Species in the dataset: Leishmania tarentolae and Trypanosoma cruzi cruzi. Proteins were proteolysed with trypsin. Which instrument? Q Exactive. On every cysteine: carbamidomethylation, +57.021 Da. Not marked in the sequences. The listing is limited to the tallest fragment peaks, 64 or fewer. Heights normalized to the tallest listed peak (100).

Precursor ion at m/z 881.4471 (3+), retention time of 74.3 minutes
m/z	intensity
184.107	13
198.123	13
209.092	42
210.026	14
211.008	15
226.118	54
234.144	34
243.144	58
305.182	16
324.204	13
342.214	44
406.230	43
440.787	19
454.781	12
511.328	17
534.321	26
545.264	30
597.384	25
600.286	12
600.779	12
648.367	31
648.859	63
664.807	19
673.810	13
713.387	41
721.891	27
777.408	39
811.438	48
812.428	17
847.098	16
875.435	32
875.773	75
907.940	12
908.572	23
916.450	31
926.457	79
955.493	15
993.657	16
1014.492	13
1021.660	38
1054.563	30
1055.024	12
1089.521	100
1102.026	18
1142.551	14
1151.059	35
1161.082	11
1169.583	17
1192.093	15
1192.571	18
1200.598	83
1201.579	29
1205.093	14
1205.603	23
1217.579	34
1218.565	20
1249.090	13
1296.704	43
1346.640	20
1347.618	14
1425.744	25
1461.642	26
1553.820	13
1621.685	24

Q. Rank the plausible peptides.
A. NKVVRPTLLCDEQYDYNKTASK
Posterior probability: 99%

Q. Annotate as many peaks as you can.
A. 226.118 [b2-NH3]; 234.144 [y2]; 243.144 [b2]; 305.182 [y3]; 324.204 [b3-H2O]; 342.214 [b3]; 406.230 [y4]; 454.781 [b8^2]; 511.328 [b9^2]; 534.321 [y5]; 545.264 [y9^2]; 597.384 [b5]; 600.286 [y10-H2O^2]; 600.779 [y10-NH3^2]; 648.367 [y6]; 648.859 [b11^2]; 664.807 [y11-H2O^2]; 673.810 [y11^2]; 713.387 [b12^2]; 777.408 [b13^2]; 811.438 [y7]; 875.435 [precursor-H2O^3]; 875.773 [precursor-NH3^3]; 907.940 [b15-NH3^2]; 908.572 [b8]; 916.450 [b15^2]; 926.457 [y8]; 993.657 [a9]; 1014.492 [y17-H2O^2]; 1021.660 [b9]; 1055.024 [b17^2]; 1089.521 [y9]; 1142.551 [y19-NH3^2]; 1151.059 [y19^2]; 1161.082 [b19-NH3^2]; 1169.583 [b19^2]; 1192.093 [y20-NH3^2]; 1200.598 [y20^2]; 1205.093 [b20^2]; 1205.603 [b20^2 M+1]; 1217.579 [y10]; 1296.704 [b11]; 1346.640 [y11]; 1425.744 [b12]; 1461.642 [y12]; 1553.820 [b13]; 1621.685 [y13]

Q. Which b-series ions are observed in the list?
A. b2, b3, b5, b8, b9, b11, b12, b13, b15, b17, b19 and b20.

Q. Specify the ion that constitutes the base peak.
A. The ion y9 accounts for m/z 1089.521: the last 9 residues (YDYNKTASK), charge 1+.

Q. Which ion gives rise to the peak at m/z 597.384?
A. The peak at m/z 597.384 is assigned to b5, which represents the first 5 residues (NKVVR), charge 1+.